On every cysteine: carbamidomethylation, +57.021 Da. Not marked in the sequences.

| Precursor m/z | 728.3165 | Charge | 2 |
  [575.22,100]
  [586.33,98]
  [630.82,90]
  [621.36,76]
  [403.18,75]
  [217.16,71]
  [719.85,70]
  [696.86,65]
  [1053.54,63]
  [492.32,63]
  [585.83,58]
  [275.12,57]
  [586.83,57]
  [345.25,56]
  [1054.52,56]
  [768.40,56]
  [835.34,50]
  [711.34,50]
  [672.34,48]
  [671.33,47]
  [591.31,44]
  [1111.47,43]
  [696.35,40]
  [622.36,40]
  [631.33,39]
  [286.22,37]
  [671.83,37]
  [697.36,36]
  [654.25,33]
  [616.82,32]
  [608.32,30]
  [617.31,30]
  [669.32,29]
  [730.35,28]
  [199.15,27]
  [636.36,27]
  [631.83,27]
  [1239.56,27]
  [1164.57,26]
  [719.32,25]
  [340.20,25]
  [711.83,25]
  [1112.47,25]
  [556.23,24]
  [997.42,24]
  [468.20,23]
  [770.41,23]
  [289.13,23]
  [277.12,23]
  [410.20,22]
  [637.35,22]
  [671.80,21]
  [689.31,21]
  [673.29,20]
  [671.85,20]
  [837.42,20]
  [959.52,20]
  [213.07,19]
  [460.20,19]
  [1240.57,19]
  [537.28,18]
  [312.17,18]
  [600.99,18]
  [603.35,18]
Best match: NCQGDLM[+15.9949]EFKPT
Confidence: confident
Mods: oxidation on M7 | Error: +1.0 ppm | Intensity explained: 42% | Source protein: Long-chain-fatty-acid--CoA ligase 4 (FAA4, P47912) | Protein's organism: Saccharomyces cerevisiae | Measured neutral mass: 1454.618 Da | Peptide ends: one end was not made by the enzyme | Residues the ladder does not order: N1-C2, P11-T12
What each peak is: 575.22 b5+, 621.36 y5+, 403.18 b3+, 217.16 y2+, 1053.54 y9+, 492.32 y4+, 275.12 b2+, 345.25 y3+, 768.40 y6+, 835.34 b7+, 671.33 y11++ or b6-NH3+, 591.31 y10++, 1111.47 b9+, 622.36 y5+ M+1, 199.15 y2-H2O+, 1239.56 b10+, 1164.57 y10-NH3+, 719.32 precursor-H2O++, 1112.47 b9+ M+1, 460.20 b4+, 1240.57 b10+ M+1, 603.35 y5-H2O+

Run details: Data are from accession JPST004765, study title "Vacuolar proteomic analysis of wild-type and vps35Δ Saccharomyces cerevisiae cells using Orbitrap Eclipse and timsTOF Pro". This one is from Saccharomyces cerevisiae. Experimental condition: strain: BY4741; material: isolated vacuoles; genotype: wild type; time: stationary phase. The proteins had been digested by trypsin. Fragment tolerance: 0.5 m/z.